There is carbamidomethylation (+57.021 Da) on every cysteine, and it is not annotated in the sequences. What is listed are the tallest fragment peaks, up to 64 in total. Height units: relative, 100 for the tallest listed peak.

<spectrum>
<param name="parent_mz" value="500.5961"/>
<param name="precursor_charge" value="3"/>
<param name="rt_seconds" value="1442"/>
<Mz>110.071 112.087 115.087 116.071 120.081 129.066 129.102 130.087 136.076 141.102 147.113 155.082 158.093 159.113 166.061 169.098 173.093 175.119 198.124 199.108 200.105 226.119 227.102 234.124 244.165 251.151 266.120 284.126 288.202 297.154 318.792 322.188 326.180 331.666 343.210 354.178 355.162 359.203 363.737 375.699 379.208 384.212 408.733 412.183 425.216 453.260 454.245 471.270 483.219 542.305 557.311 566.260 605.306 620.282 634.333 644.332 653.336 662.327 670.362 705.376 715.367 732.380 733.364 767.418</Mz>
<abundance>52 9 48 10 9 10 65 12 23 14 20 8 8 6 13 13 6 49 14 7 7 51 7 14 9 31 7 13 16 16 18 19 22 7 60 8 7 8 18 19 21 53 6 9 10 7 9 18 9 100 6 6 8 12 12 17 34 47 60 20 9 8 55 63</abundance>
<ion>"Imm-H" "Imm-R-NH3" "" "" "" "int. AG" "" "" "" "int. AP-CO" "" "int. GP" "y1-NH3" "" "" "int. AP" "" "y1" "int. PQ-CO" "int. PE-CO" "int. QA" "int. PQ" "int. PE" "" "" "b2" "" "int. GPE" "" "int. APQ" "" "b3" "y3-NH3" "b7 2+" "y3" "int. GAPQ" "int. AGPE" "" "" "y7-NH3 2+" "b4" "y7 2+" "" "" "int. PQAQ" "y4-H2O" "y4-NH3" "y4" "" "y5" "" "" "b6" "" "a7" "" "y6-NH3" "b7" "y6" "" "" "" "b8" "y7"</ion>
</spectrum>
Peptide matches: {"IHAGPEGAPQAQPAR": "firm"}
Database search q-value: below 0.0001
From protein: Transmembrane protein 132B (TMEM132B, A0A5F9CNF8)
Organism: Oryctolagus cuniculus
Observed mass: 1498.766 Da
Stretches of unproven order: I1-H2, P5-E6, P13-A14

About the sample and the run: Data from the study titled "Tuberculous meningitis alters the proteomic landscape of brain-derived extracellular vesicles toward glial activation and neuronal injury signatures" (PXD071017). The sample under study is from Oryctolagus cuniculus. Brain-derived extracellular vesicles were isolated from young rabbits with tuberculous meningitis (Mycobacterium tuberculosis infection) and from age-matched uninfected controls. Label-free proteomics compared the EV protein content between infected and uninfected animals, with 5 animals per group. Recorded for this sample: material: brain-derived extracellular vesicles. Proteins were cut into peptides with trypsin. Instrument = Orbitrap Exploris 240.